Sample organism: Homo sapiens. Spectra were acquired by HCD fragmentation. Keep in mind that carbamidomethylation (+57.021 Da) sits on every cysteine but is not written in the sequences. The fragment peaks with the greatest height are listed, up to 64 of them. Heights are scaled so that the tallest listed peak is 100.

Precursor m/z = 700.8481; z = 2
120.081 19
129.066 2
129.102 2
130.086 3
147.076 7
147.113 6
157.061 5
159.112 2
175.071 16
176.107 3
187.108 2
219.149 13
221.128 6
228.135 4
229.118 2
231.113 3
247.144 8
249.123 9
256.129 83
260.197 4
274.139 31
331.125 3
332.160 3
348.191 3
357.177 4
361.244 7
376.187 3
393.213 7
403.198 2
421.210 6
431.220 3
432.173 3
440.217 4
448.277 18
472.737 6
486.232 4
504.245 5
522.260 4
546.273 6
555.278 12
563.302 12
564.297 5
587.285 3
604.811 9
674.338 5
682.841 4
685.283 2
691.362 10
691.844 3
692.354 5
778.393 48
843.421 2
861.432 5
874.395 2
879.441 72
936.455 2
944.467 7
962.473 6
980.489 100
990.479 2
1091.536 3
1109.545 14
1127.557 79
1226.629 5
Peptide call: SSVFTTSQDSTLK [99%]
Mods: none
Chemical formula: C59H97N15O24
Theoretical neutral mass: 1399.6831 Da
Precursor mass error: -1.0 ppm
Explained intensity: 90%
From protein: Protein FAN (NSMAF, Q92636)
Protein positions: 643-655
Species: Homo sapiens
Measured neutral mass: 1399.682 Da
Stretches of unproven order: none
Peak assignments: 120.081 -> imm(F), 129.102 -> y1-H2O, 130.086 -> y1-NH3, 147.076 -> a2, 147.113 -> y1, 157.061 -> b2-H2O, 159.112 -> internal-SV-CO, 175.071 -> b2, 187.108 -> internal-SV, 219.149 -> internal-VF-CO, 221.128 -> internal-FT-CO, 231.113 -> internal-FT-H2O, 247.144 -> internal-VF, 249.123 -> internal-FT, 256.129 -> b3-H2O, 260.197 -> y2, 274.139 -> b3, 331.125 -> internal-SQD, 348.191 -> internal-VFT, 361.244 -> y3, 393.213 -> a4, 403.198 -> b4-H2O, 421.210 -> b4, 431.220 -> y8-H2O 2+, 432.173 -> internal-TSQD, 448.277 -> y4, 504.245 -> b5-H2O, 522.260 -> b5, 546.273 -> y5-NH3, 555.278 -> y10-H2O 2+, 563.302 -> y5, 604.811 -> y11-H2O 2+, 674.338 -> y6-NH3, 691.362 -> y6, 691.844 -> prec-H2O 2+, 778.393 -> y7, 861.432 -> y8-H2O, 879.441 -> y8, 962.473 -> y9-H2O, 980.489 -> y9, 1109.545 -> y10-H2O, 1127.557 -> y10, 1226.629 -> y11